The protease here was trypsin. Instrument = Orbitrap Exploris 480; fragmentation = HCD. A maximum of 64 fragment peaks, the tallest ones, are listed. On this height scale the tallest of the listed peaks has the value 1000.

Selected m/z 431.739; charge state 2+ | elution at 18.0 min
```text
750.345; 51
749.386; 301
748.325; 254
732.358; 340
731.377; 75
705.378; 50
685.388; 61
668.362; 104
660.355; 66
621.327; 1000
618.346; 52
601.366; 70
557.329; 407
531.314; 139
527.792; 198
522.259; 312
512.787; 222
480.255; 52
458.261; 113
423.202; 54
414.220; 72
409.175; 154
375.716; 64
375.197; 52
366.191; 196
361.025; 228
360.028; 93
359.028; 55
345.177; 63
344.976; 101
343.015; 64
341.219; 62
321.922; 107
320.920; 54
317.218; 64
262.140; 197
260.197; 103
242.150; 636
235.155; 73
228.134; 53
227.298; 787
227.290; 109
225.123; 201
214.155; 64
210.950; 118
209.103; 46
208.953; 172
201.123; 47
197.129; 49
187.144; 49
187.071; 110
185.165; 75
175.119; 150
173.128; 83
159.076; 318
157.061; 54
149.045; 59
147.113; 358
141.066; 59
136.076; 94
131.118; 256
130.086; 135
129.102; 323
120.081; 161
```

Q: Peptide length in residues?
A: 7 residues long.

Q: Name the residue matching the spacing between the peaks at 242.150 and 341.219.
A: The residue mass of valine (V) is 99.068, which matches the gap of 99.069.

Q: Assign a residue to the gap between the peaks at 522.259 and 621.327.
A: Subtraction gives 99.068, which matches the residue mass of valine (V) (99.068).

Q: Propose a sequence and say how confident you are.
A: IQVLM[Oxidation]DK [secure]

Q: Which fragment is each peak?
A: 129.102 y1-18, 130.086 y1-17, 147.113 y1, 214.155 a2, 225.123 b2-17, 242.150 b2, 262.140 y2, 341.219 b3, 345.177 y3-64, 366.191 y6-18^2, 375.197 y6^2, 409.175 y3, 458.261 y4-64, 522.259 y4, 557.329 y5-64, 621.327 y5, 685.388 y6-64, 731.377 y6-18, 732.358 y6-17, 749.386 y6

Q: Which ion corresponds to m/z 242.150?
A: Ion b2 is the peak at m/z 242.150: the first 2 residues (IQ), charge 1+.

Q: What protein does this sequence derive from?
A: Apolipoprotein B-100 (APOB, P04114), residues 2354 to 2360.